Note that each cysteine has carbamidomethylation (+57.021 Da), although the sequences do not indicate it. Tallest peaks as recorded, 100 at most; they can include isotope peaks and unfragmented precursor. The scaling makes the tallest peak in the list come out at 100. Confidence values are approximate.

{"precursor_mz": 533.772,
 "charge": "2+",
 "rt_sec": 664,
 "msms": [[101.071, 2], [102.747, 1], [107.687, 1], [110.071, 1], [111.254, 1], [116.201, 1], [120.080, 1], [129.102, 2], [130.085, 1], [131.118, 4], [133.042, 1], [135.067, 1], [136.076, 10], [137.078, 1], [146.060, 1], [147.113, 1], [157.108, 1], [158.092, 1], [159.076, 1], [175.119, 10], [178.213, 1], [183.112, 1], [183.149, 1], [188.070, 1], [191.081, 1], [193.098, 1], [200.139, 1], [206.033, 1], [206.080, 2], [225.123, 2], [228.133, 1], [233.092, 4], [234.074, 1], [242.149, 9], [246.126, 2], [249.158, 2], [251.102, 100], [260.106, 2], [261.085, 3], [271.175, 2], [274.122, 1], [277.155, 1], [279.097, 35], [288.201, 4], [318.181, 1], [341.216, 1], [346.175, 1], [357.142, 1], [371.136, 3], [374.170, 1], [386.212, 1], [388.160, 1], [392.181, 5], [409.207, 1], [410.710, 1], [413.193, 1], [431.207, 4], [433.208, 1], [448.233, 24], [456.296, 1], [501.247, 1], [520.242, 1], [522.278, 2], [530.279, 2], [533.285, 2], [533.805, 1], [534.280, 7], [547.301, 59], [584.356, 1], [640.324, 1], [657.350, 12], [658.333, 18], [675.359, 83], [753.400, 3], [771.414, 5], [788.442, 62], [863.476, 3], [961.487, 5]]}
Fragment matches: 101.071 [immonium Q] | 133.042 [immonium C(cam)] | 136.076 [immonium Y] | 137.078 [immonium Y isotope] | 157.108 [y1-H2O] | 158.092 [y1-NH3] | 175.119 [y1] | 200.139 [int(QV-CO)] | 228.133 [int(QV)] | 242.149 [int(LQ)] | 246.126 [int(CL-CO)] | 249.158 [int(YL-CO)] | 251.102 [a2] | 260.106 [int(VC)] | 261.085 [b2-H2O] | 271.175 [y2-NH3] | 274.122 [int(CL)] | 277.155 [int(YL)] | 279.097 [b2] | 288.201 [y2] | 341.216 [int(LQV)] | 374.170 [b3-H2O] | 386.212 [y6-NH3 2+] | 392.181 [b3] | 431.207 [y3-NH3] | 448.233 [y3] | 501.247 [int(LQVC)] | 520.242 [b4] | 530.279 [y4-NH3] | 547.301 [y4] | 658.333 [y5-NH3] | 675.359 [y5] | 771.414 [y6-NH3] | 788.442 [y6]
Candidate sequences: {"DYLQVCLR": 0.99}
Modified residues: only the fixed ones | Molecular formula: C46H75N13O14S | Calculated monoisotopic mass: 1065.5277 Da | Matched intensity: 86% | Cleavages seen: 6 of 7 | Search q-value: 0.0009

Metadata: Enzyme used for proteolysis: trypsin. Instrument used: Orbitrap Fusion Lumos.